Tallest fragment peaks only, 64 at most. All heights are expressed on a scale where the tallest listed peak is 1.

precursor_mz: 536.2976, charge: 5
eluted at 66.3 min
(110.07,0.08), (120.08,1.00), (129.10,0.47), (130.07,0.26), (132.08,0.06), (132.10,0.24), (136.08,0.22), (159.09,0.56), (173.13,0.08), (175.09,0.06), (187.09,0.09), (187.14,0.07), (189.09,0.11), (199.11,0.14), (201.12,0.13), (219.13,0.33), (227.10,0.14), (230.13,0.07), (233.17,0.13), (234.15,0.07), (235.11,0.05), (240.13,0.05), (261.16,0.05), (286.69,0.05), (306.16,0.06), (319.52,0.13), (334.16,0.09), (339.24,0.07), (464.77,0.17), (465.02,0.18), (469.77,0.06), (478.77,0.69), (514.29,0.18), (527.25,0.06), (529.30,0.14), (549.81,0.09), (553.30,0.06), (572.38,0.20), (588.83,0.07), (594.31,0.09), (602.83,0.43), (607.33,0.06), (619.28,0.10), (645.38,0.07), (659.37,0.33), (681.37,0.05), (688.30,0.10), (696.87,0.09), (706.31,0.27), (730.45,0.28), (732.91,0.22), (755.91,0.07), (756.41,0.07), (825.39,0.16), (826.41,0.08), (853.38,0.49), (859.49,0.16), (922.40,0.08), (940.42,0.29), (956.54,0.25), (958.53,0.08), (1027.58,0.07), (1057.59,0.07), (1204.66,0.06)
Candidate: KESKKEDLVFIFWAPESAPLKSK [firm]
PTMs: none | Elemental formula: C126H197N29O35 | Precursor error: -0.4 ppm | Explained intensity: 59% | Bonds covered: 10 of 22 | Observed mass: 2676.452 Da | Residues whose order the peaks leave open: K1-V9, S17-A18, P19-K21, S22-K23
Fragment assignments: imm F 120.08; y(1)-H2O 129.10; imm W 159.09; int PE-CO 199.11; int PE 227.10; int FI-CO 233.17; y(2) 234.15; b(2)-H2O 240.13; int FI 261.16; y(5)++ 286.69; int FW-CO 306.16; y(9)+++ 319.52; int FW 334.16; int PLK 339.24; y(9)-H2O++ 469.77; y(9)++ 478.77; y(10)++ 514.29; b(9)++ 529.30; y(5) 572.38; int FIFW 594.31; b(10)++ 602.83; y(11)++ 607.33; b(11)++ 659.37; y(7) 730.45; b(12)++ 732.91; y(8) 859.49; y(9) 956.54; y(10) 1027.58; b(9) 1057.59; b(10) 1204.66

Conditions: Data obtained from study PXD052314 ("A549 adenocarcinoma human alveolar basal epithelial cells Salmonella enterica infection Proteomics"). The study's record names Escherichia coli and Homo sapiens. Recorded for this sample: strain: A549; material: cells. Measurement was carried out with no protease digestion. Instrument: Orbitrap Exploris 480; fragmentation: HCD.